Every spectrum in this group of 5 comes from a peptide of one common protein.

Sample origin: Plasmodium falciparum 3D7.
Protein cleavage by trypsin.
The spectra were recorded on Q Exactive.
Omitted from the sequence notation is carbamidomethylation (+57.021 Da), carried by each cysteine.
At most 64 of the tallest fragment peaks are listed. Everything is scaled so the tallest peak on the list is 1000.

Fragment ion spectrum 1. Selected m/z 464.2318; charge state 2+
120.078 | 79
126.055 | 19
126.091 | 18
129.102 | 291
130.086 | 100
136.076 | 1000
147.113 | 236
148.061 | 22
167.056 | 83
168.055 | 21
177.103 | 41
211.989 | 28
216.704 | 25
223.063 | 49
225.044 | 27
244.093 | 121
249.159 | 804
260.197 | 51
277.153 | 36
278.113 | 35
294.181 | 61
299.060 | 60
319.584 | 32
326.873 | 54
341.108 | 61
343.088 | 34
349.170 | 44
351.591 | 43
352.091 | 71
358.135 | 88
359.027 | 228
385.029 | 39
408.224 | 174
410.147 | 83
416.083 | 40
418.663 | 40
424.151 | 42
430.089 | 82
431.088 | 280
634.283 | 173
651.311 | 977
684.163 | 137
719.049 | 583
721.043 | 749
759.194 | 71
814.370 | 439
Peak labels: {"129.102": "y1-H2O", "130.086": "y1-NH3", "136.076": "imm. Y", "147.113": "y1", "244.093": "int(NE)", "249.159": "a2", "277.153": "b2", "278.113": "int(YN)", "294.181": "y2", "358.135": "int(NEN)", "408.224": "y3", "634.283": "b5", "651.311": "y5", "814.370": "y6"}
Rank 1: LYNENFK
Conf.: very likely, 95%
Could also be: -

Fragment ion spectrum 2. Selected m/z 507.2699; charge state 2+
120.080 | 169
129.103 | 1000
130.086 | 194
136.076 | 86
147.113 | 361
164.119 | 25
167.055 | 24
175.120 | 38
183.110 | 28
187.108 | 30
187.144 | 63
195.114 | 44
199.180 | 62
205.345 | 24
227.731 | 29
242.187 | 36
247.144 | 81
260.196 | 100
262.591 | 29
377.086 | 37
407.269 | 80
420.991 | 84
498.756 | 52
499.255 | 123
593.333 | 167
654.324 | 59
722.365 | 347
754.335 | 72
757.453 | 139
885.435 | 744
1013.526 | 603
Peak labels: {"120.080": "imm. F", "129.103": "y1-H2O", "130.086": "y1-NH3", "136.076": "imm. Y", "147.113": "y1", "242.187": "y2-H2O", "260.196": "y2", "407.269": "y3", "498.756": "precursor-NH3²⁺", "593.333": "y5", "722.365": "y6", "754.335": "b6", "885.435": "y7", "1013.526": "precursor"}
Rank 1: KYEGEFLK
Conf.: near certain, 99%
Could also be: -

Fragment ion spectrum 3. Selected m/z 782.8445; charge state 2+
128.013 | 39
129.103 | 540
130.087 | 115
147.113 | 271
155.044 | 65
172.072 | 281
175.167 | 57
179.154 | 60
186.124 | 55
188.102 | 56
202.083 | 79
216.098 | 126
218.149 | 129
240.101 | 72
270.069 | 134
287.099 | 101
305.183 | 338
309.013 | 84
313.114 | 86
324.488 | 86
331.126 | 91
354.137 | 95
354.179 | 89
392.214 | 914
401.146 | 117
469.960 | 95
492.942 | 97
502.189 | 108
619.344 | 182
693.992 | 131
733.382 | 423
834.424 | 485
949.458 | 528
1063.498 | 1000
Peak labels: {"129.103": "y1-H2O", "130.087": "y1-NH3", "147.113": "y1", "155.044": "b2-NH3", "172.072": "b2", "188.102": "int(NT-CO)", "216.098": "int(NT)", "218.149": "y2", "270.069": "b3-NH3", "287.099": "b3", "305.183": "y3", "313.114": "int(DNT-H2O)", "331.126": "int(DNT)", "392.214": "y4", "401.146": "b4", "502.189": "b5", "619.344": "y6", "733.382": "y7", "834.424": "y8", "949.458": "y9", "1063.498": "y10"}
Rank 1: GNDNTNDTNNLSSAK
Conf.: near certain, 99%
Could also be: -

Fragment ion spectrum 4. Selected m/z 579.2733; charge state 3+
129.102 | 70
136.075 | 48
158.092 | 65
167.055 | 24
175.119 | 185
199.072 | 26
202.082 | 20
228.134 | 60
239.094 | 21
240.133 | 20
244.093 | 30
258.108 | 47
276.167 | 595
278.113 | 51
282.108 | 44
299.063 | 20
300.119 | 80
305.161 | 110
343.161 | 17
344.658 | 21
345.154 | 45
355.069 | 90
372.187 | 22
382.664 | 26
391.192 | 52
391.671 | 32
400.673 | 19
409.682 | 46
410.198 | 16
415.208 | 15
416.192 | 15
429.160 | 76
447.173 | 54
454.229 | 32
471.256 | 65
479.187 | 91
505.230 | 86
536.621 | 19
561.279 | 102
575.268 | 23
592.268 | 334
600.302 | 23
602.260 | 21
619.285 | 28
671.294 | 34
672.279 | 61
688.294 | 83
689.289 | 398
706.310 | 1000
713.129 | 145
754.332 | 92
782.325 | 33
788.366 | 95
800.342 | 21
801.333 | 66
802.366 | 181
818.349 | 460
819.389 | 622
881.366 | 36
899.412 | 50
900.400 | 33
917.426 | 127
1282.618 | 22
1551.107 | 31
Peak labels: {"158.092": "y1-NH3", "175.119": "y1", "199.072": "b2-H2O", "202.082": "int(NS)", "228.134": "int(IN)", "244.093": "int(NE)", "276.167": "y2", "300.119": "b3-H2O", "343.161": "int(NEV)", "344.658": "y6-H2O²⁺", "345.154": "b6²⁺", "372.187": "int(EKN)", "391.192": "y3", "400.673": "b7-H2O²⁺", "409.682": "b7²⁺", "410.198": "y7²⁺", "429.160": "b4-H2O", "447.173": "b4", "471.256": "int(KNEV)", "505.230": "y4", "575.268": "b5", "592.268": "y5", "671.294": "b6-H2O", "672.279": "b6-NH3", "688.294": "y6-H2O", "689.289": "y6-NH3", "706.310": "y6", "800.342": "b7-H2O", "801.333": "b7-NH3", "802.366": "y7-NH3", "818.349": "b7", "819.389": "y7", "899.412": "b8-H2O", "900.400": "b8-NH3", "917.426": "b8"}
Rank 1: (+42.01)-SSTEKNEVINSNDTR
Conf.: near certain, 99%
Could also be: -

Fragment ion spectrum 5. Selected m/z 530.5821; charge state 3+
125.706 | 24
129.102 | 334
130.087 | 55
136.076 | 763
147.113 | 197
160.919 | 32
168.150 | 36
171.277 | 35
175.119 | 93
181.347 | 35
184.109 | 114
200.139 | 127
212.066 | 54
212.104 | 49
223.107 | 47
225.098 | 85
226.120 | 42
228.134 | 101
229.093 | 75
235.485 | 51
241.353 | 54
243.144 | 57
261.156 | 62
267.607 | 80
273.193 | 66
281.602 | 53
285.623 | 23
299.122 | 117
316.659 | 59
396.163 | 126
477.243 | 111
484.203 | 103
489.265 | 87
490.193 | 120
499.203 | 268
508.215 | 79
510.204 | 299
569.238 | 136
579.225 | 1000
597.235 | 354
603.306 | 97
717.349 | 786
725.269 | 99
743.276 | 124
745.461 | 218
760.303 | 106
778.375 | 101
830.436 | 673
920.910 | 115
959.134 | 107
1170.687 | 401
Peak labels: {"129.102": "y1-H2O", "130.087": "y1-NH3", "136.076": "imm. Y", "147.113": "y1", "200.139": "int(IN-CO)", "225.098": "b2", "228.134": "int(IN)", "229.093": "int(NN)", "299.122": "b6²⁺", "396.163": "b4", "489.265": "y4", "510.204": "b5", "579.225": "b6-H2O", "597.235": "b6", "603.306": "y5", "717.349": "y6", "743.276": "b7-NH3", "760.303": "b7", "830.436": "y7"}
Rank 1: HSGNNSYINNNLDK
Conf.: near certain, 99%
Could also be: -

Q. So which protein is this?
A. Major facilitator superfamily-related transporter, putative (PF3D7_0614300, C6KSY4).

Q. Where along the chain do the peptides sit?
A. SSTEKNEVINSNDTR (2-16), KYEGEFLK (24-31), GNDNTNDTNNLSSAK (406-420), LYNENFK (456-462), HSGNNSYINNNLDK (525-538).

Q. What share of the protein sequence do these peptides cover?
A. Together they cover 59 out of 853 residues (7%).